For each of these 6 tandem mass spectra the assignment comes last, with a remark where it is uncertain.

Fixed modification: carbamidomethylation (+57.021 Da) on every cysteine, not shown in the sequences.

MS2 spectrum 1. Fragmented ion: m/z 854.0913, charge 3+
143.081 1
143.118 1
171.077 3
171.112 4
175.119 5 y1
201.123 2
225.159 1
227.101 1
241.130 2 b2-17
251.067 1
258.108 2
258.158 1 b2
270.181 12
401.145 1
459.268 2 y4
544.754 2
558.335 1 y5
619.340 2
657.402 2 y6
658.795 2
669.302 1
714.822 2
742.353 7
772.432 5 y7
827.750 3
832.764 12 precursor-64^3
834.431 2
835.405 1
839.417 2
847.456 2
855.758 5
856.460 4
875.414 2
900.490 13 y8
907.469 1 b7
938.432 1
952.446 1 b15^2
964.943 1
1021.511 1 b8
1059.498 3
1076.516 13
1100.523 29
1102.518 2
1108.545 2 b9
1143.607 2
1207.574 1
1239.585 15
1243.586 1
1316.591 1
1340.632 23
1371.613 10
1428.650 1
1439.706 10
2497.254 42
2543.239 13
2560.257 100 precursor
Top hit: TRPEFYLNSYM(ox)NKQDVVNAVR (fairly confident, 90%)
Mods: oxidation on M11
Precursor error: -0.8 ppm
Protein: Collagen alpha-3(VI) chain (COL6A3, P12111)
Species: Homo sapiens
Neutral mass: 2559.252 Da

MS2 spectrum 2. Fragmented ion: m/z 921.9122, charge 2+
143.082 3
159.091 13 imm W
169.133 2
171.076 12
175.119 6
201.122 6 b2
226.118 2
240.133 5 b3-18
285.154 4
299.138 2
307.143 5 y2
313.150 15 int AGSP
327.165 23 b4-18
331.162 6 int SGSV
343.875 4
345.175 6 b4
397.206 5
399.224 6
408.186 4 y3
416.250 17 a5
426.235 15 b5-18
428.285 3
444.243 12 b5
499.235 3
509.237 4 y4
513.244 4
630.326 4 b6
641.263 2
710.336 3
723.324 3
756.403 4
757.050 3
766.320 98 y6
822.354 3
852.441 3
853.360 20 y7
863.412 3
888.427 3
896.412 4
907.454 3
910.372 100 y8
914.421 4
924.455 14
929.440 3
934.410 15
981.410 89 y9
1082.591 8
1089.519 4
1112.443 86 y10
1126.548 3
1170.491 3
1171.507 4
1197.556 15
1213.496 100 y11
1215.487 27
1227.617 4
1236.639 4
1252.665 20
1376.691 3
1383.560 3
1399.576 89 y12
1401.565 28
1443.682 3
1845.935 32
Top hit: LSGSVWTMAGSPCTTCK (confident, 99%)
Mods: only the fixed ones
Precursor error: -0.6 ppm
Protein: Protein kinase C-binding protein NELL1 (NELL1, Q92832)
Species: Homo sapiens
Neutral mass: 1841.810 Da

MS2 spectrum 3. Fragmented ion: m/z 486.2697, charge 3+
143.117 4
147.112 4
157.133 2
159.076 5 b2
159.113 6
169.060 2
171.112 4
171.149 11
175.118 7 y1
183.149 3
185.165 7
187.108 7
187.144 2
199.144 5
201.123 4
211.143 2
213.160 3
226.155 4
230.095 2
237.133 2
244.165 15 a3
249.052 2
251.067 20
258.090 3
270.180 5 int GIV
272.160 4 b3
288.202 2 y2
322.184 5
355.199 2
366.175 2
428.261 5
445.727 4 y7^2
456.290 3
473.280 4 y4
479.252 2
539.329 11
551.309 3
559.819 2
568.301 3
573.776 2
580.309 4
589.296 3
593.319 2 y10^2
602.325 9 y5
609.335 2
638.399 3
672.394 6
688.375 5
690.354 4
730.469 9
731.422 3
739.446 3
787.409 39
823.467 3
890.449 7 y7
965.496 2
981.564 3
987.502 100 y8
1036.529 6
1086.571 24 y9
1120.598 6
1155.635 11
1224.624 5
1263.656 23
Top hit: TGIVVPCKEGQLR (confident, 99%)
Mods: only the fixed ones
Precursor error: +0.3 ppm
Protein: Partitioning defective 3 homolog B (PARD3B, Q8TEW8)
Species: Homo sapiens
Neutral mass: 1455.787 Da

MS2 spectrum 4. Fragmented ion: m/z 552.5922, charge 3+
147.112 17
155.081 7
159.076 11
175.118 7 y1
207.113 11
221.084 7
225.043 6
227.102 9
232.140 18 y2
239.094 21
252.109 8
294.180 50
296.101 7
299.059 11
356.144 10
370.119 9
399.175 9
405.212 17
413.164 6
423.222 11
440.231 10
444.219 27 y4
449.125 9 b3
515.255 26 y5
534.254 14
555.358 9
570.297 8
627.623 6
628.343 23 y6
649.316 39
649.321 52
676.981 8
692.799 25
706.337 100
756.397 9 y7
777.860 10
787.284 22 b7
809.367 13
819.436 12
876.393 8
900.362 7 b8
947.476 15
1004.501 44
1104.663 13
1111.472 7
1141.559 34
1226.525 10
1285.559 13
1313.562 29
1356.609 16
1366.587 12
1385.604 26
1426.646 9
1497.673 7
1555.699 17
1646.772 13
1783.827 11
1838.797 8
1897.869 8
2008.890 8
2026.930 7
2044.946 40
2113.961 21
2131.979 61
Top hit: CQCPSPGLQLAPDGR (fairly confident, 90%)
Mods: only the fixed ones
Precursor error: -0.5 ppm
Protein: Nephronectin (NPNT, Q6UXI9)
Species: Homo sapiens
Neutral mass: 1654.755 Da

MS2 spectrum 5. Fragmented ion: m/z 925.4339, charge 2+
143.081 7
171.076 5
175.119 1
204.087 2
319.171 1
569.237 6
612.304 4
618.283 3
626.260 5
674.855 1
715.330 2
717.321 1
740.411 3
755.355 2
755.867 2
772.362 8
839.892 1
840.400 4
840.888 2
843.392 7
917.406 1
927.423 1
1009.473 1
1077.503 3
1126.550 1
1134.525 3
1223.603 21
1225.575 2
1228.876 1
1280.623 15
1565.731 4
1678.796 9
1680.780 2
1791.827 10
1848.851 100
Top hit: unidentified
Neutral mass: 1848.853 Da

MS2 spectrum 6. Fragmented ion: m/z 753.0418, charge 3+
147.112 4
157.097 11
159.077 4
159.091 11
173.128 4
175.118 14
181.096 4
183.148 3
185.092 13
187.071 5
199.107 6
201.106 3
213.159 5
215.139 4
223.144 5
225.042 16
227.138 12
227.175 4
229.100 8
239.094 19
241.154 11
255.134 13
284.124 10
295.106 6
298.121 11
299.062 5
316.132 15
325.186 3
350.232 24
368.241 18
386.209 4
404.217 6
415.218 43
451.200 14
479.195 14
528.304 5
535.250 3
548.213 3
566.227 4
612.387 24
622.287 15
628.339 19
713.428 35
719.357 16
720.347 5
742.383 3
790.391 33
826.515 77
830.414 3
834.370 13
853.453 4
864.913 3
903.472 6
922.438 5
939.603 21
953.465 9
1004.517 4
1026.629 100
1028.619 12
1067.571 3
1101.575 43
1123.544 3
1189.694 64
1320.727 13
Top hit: no reliable match
Neutral mass: 2256.104 Da

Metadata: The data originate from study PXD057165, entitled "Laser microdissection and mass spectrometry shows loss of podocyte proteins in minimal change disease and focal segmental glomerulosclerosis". The sample was sourced from Homo sapiens. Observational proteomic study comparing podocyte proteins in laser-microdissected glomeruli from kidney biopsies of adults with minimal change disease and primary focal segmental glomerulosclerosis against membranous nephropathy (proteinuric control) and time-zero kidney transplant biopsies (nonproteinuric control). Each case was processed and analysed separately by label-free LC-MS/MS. Enzyme: trypsin. Instrument for these spectra: Q Exactive.